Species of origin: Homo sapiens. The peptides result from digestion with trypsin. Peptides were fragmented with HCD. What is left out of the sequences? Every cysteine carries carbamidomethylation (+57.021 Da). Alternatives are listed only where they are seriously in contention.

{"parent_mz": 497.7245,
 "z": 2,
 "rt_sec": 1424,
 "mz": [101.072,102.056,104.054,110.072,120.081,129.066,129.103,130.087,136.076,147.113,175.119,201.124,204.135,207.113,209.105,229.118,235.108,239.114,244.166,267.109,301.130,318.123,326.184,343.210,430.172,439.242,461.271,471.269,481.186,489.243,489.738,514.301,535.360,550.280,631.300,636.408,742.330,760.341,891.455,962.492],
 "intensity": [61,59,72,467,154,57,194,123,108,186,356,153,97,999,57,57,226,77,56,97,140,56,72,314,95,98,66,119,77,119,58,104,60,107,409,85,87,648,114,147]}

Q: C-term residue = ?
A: Arginine (R).

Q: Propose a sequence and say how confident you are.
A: SFECQPAR
Chance of being right: 0.99
Not ruled out: nothing close

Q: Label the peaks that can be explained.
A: 207.113: a2 | 760.341: y6 | 631.300: y5 | 175.119: y1 | 343.210: y3 | 235.108: b2 | 120.081: immonium F | 471.269: y4 | 742.330: y6-H2O | 326.184: y3-NH3 | 101.072: immonium Q | 102.056: immonium E